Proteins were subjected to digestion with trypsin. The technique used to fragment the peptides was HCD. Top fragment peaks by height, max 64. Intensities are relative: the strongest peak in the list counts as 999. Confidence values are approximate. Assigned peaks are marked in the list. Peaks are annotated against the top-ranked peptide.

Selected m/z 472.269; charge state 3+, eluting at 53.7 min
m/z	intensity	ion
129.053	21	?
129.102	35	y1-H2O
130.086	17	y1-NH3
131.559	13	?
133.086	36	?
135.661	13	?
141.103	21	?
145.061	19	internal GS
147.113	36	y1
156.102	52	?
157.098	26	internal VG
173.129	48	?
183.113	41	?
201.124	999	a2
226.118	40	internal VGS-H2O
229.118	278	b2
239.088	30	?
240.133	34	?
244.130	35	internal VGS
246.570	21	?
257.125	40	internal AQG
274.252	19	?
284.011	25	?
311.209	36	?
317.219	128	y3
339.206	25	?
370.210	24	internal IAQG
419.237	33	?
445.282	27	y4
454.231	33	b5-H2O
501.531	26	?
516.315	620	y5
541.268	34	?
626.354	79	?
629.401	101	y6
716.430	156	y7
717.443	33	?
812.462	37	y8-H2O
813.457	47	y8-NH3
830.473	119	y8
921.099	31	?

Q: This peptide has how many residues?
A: Its length is 14 residues.

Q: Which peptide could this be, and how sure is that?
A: {"DIVGSLNSIAQGLK": "almost certain, 99%"}

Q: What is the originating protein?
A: Leucine-rich repeat-containing protein 31 (LRRC31, Q6UY01), residues 238 to 251.

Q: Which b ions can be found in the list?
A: b2.

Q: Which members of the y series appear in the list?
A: y1, y3, y4, y5, y6, y7 and y8.

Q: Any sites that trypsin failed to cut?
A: None.